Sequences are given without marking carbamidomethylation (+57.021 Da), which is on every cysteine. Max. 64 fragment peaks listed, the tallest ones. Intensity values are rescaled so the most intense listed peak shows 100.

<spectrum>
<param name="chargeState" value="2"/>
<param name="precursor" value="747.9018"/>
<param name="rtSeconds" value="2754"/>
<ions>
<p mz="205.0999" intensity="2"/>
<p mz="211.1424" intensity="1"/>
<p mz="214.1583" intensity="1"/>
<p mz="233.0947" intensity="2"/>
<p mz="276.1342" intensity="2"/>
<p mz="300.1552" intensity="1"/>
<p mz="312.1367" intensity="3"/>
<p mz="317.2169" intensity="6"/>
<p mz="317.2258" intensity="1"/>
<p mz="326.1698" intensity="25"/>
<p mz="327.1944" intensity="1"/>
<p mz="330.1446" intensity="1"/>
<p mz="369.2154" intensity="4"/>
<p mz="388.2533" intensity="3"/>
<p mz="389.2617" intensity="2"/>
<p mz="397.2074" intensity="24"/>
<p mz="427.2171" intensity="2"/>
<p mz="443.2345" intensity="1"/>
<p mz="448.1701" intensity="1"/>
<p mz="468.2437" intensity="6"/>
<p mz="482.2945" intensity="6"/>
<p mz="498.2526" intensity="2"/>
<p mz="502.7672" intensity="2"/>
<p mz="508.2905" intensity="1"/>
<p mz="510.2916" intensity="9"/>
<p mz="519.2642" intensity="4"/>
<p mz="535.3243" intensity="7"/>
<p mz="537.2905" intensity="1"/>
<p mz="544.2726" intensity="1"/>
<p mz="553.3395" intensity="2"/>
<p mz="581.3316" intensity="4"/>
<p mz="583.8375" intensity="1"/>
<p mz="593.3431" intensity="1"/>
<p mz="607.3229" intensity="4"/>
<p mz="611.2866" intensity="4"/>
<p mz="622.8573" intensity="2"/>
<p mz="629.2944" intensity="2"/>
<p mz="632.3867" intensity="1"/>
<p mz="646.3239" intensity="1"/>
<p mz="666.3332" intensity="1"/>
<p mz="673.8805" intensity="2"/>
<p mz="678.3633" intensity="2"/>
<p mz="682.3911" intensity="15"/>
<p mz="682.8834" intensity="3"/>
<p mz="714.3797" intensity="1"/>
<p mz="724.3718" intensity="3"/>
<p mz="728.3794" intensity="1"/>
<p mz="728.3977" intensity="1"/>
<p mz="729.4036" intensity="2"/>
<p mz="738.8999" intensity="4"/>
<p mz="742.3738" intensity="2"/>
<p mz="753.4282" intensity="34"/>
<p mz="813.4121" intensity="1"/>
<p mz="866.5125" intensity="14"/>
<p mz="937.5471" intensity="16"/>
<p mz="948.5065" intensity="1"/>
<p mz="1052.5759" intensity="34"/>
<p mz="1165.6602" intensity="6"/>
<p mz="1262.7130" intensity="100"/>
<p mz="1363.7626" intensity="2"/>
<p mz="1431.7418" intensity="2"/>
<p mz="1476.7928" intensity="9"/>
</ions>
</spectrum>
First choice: MTPIDAIAFFAGLK
Conf.: very strong
Competing matches: none
Mods: none
Monoisotopic mass: 1493.7952 Da
Backbone bonds with an ion: 11 of 13
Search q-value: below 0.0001
From protein: ABC transporter ATP-binding protein (CCNA_03408, A0A0H3CC83)
Protein positions: 89-102
Precursor neutral mass: 1493.789 Da
Residues whose order the peaks leave open: G12-K14
Fragment ions:
1262.71	y12
753.43	y7
1052.58	y10
326.17	int. PID
397.21	int. PIDA
937.55	y9
682.39	y6
866.51	y8
510.29	int. PIDAI
535.32	y5
1165.66	y11
317.22	y3
581.33	int. PIDAIA
738.90	precursor-H2O++
611.29	b6-H2O
388.25	y4
724.37	b7-H2O
312.14	b3-H2O
233.09	b2
427.22	int. TPID
622.86	y12-H2O++
205.10	a2
629.29	b6
1363.76	y13
276.13	int. FAG
742.37	b7
714.38	a7
330.14	b3
211.14	int. PI
443.23	b4
813.41	b8
300.16	int. IDA

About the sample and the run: Sample source (organism): Caulobacter vibrioides NA1000. Sample conditions: strain: NA1000; material: whole cells. enzyme=trypsin. Mass spectrometer used: timsTOF Pro.